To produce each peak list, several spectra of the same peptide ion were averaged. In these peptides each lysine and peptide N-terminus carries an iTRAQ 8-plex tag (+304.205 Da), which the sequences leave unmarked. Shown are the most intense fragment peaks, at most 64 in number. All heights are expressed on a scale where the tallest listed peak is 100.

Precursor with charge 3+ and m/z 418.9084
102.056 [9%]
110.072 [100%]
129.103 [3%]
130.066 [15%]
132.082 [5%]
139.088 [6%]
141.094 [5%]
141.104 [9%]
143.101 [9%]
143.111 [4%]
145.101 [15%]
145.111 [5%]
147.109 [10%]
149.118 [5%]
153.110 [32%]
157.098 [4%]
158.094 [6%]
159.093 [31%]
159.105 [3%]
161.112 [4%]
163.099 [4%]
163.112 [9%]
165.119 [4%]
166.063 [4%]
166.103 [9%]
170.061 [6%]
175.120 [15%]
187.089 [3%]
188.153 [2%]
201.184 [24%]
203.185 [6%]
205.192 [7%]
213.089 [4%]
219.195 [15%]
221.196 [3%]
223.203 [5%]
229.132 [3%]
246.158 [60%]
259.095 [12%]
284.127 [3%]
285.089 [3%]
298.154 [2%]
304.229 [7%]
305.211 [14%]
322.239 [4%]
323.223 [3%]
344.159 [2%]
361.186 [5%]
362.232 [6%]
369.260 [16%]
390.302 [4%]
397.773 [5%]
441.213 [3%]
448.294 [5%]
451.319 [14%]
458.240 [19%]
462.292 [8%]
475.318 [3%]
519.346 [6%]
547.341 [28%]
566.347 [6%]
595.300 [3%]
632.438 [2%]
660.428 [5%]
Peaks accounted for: 102.056 is Imm-E, 110.072 is Imm-H, 158.094 is y1-NH3, 175.120 is y1, 213.089 is PD internal, 229.132 is y2-NH3, 246.158 is y2, 284.127 is PDA internal, 298.154 is y5^2, 305.211 is tag ion, 344.159 is y3-NH3, 361.186 is y3, 390.302 is a1, 441.213 is y4-NH3, 458.240 is y4, 519.346 is a2, 547.341 is b2, 595.300 is y5, 632.438 is a3, 660.428 is b3
Leading candidate: LEIHPDAR - near certain
Chemical formula: C48[13C]7H91N16[15N]O16
Residues whose order the peaks leave open: L1-E2

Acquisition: organism=Escherichia coli. These are HCD spectra.